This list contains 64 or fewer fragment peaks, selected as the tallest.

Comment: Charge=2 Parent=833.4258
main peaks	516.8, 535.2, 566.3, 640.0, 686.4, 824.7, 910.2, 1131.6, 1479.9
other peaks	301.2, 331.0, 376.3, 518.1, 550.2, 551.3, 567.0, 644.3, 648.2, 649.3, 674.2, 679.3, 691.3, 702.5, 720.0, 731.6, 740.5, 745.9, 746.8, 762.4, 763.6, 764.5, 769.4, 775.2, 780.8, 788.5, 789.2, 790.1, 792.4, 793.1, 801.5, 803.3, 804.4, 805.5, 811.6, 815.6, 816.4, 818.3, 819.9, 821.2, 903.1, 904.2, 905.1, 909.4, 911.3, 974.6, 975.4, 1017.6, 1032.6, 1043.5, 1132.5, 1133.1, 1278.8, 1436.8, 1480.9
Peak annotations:
  535.2 y(5)
  691.3 y(7) +GV
  762.4 y(8) +A
  686.4 b(4)
  975.4 b(7) +FAA
  1032.6 b(8) +G
  1131.6 b(9) +V
  1278.8 b(10) +F
  1479.9 b(12) +SN
  518.1 y(5)-NH3
  674.2 y(7)-NH3
  805.5 a(5)
  301.2 y(3) or b(1)
  815.6 b(5)-H2O or y(9)-H2O
  824.7 prec-H2O++
  1132.5 b(9) 13C
  1480.9 b(12) 13C
Best match: [TMT6plex]-AQQEFAAGVFSNPA, probability 0.99
Modified residues: a TMT 6/10/11-plex tag on the N-terminus
Calculated mass: 1664.8361 Da
Error: +0.6 ppm
Intensity explained: 44%
Bond coverage: 7 of 13
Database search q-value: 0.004
Protein match: Secretory carrier-associated membrane protein 3 (SCAMP3, O14828)
Location: 314-327
Neutral mass: 1664.837 Da
Peptide ends: one end was not made by the enzyme
Order not fixed by the main ion series: A1-E4, F5-A6, S11-N12, P13-A14

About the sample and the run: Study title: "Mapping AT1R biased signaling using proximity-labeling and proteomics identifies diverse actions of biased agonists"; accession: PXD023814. Biological source: Homo sapiens. Sample details: material: cells (streptavidin-enriched proximity-labeled proteins); genotype: doxycycline-inducible AT1R-APEX overexpression; extract: biotin-streptavidin enrichment; method: TMT multiplexed labeling, Orbitrap. Digestion: trypsin. Ion dissociation was performed by CID. Fragment m/z values are accurate only to about 0.5.